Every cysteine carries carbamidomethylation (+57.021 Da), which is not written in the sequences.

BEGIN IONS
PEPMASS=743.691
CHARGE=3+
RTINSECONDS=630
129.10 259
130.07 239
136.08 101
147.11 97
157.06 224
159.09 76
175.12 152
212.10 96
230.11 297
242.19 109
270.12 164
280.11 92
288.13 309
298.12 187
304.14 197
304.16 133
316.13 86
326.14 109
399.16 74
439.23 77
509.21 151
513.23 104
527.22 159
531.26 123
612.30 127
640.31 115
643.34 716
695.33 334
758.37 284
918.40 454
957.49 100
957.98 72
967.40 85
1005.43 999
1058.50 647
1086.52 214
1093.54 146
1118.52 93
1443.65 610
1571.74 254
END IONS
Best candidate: EWTQLKPNNLSCDLPEER
Match confidence: 99%
Modified residues: only the fixed ones
Calculated monoisotopic mass: 2228.0532 Da
Cleavages seen: 10 of 17
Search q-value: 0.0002
Neutral mass: 2228.051 Da
Stretches of unproven order: E1-W2, T3-L5, P7-N9, L14-E16
Explained peaks:
1005.43: y8
643.34: y5
1443.65: y12
918.40: y7
288.13: a2
230.11: internal TQ
758.37: y6
1571.74: y13
298.12: b2-H2O
527.22: b4-H2O
175.12: y1
1093.54: b9-H2O
304.16: y2
640.31: b5-H2O
242.19: internal LK
326.14: internal PNN
513.23: y4-NH3
212.10: internal PN
1118.52: y9
316.13: b2
439.23: internal PNNL
159.09: imm. W
399.16: b3-H2O

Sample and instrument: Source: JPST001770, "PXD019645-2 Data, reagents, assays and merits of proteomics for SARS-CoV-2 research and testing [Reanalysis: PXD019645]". Protease for the digest: trypsin. The instrument was Orbitrap Fusion Lumos.